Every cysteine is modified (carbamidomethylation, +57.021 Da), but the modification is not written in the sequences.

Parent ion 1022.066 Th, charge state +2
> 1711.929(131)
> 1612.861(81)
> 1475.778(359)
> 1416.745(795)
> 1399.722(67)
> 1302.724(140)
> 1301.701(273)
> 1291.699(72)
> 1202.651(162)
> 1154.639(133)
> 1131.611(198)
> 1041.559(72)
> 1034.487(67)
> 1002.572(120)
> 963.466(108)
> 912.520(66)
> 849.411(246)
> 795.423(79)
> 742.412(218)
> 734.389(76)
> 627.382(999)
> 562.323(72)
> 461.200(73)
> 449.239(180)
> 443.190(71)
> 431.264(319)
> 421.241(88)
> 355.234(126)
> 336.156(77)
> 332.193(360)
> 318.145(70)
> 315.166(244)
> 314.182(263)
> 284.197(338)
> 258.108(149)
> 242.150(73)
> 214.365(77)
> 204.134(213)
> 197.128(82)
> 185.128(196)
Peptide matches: {"IAVVANPSHLEAVDPVVQGK": "near certain"}
Theoretical neutral mass: 2042.1160 Da
Bonds covered: 14 of 19
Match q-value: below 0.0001
From protein: oxoglutarate dehydrogenase (succinyl-transferring) (DPMN_024570, A0A9D4LPE3)
Organism: Dreissena polymorpha
Observed mass: 2042.117 Da
Residues the ladder does not order: I1-A2, V4-A5, P7-S8, P15-V16, G19-K20
Assigned peaks: 204.134 [y2] | 332.193 [y3] | 431.264 [y4] | 627.382 [y6] | 742.412 [y7] | 912.520 [y9] | 1041.559 [y10] | 1154.639 [y11] | 1291.699 [y12] | 1475.778 [y14] | 795.423 [y15^2] | 185.128 [b2] | 284.197 [b3] | 1002.572 [b10] | 1131.611 [b11] | 1202.651 [b12] | 1416.745 [b14] | 1612.861 [b16] | 1711.929 [b17] | 314.182 [y3-H2O] | 315.166 [y3-NH3] | 1399.722 [b14-NH3] | 197.128 [int(PV)]

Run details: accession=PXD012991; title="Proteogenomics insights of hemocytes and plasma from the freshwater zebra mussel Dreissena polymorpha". Sample source (organism): Dreissena polymorpha. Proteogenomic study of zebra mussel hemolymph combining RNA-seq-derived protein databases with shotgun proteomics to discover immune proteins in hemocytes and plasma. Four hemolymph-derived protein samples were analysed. The digesting enzyme was trypsin. Tandem mass spectra were obtained on Q Exactive.